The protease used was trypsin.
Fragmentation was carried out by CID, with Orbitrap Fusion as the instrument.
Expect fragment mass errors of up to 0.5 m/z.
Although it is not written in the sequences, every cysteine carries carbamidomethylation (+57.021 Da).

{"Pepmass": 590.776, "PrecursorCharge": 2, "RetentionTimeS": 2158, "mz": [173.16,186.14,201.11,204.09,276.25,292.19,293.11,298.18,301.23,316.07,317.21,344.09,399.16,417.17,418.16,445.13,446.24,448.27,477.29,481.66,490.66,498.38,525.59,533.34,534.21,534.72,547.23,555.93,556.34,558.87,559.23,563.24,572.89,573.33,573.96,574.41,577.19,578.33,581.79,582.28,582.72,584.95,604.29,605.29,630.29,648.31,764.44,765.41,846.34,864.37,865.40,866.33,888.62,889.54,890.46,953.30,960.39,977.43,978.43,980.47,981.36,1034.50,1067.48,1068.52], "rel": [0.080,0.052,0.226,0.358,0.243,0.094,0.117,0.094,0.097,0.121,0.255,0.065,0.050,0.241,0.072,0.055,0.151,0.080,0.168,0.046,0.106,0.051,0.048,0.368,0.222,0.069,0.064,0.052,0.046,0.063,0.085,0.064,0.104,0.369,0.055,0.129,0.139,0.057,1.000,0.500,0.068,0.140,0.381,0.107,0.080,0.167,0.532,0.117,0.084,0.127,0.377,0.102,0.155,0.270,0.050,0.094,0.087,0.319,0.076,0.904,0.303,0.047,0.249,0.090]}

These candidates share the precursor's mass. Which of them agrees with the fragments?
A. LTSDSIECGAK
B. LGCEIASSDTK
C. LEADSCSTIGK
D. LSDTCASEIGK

Answer: D, LSDTCASEIGK.

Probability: 0.99
Interpreted peaks: 204.09 = y2, 317.21 = y3, 446.24 = y4, 533.34 = y5, 604.29 = y6, 764.44 = y7, 865.40 = y8, 980.47 = y9, 490.66 = y9++, 1067.48 = y10, 201.11 = b2, 316.07 = b3, 417.17 = b4, 577.19 = b5, 648.31 = b6, 864.37 = b8, 977.43 = b9, 1034.50 = b10, 186.14 = y2-H2O, 481.66 = y9-H2O++, 298.18 = b3-H2O, 399.16 = b4-H2O, 559.23 = b5-H2O, 630.29 = b6-H2O, 846.34 = b8-H2O, 173.16 = a2, 581.79 = parent-H2O++, 418.16 = b4 isotope, 578.33 = b5 isotope, 605.29 = y6 isotope, 765.41 = y7 isotope, 866.33 = y8 isotope, 978.43 = b9 isotope, 981.36 = y9 isotope, 1068.52 = y10 isotope